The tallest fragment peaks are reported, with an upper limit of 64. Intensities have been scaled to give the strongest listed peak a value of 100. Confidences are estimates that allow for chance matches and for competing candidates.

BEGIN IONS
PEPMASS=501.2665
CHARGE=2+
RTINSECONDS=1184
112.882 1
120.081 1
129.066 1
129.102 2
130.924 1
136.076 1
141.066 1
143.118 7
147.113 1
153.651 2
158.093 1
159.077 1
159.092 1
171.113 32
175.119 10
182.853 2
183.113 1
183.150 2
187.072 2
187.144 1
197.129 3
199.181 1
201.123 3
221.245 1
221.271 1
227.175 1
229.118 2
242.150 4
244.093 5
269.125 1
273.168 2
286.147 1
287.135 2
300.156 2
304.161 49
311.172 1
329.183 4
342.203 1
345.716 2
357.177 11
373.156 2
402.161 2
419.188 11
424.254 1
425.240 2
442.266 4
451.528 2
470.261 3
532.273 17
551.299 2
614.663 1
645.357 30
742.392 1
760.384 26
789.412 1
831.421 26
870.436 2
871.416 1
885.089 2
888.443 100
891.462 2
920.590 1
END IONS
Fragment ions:
175.119 → y1
304.161 → y2
419.188 → y3
532.273 → y4
645.357 → y5
760.384 → y6
831.421 → y7
888.443 → y8
171.113 → b2
242.150 → b3
357.177 → b4
470.261 → b5
158.093 → y1-NH3
287.135 → y2-NH3
402.161 → y3-NH3
870.436 → y8-H2O
871.416 → y8-NH3
143.118 → a2
329.183 → a4
442.266 → a5
129.066 → int(GA)
159.077 → int(AD-CO)
187.072 → int(AD)
199.181 → int(LI-CO)
201.123 → int(DL-CO)
227.175 → int(LI)
229.118 → int(DL)
244.093 → int(GAD)
300.156 → int(ADL)
342.203 → int(DLI)
Matches:
* IGADLIDER	0.99
Modifications: none | Precursor error: -0.5 ppm | Matched intensity: 88% | Backbone bonds with an ion: 8 of 8 | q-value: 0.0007 | Source protein: Elongation factor 3A (YEF3, P16521) | Location: 368-376 | Cleavage: one end was not made by the enzyme

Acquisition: Material from Saccharomyces cerevisiae was analysed. Proteolytic enzyme: trypsin. Instrument = Q Exactive HF; fragmentation = HCD.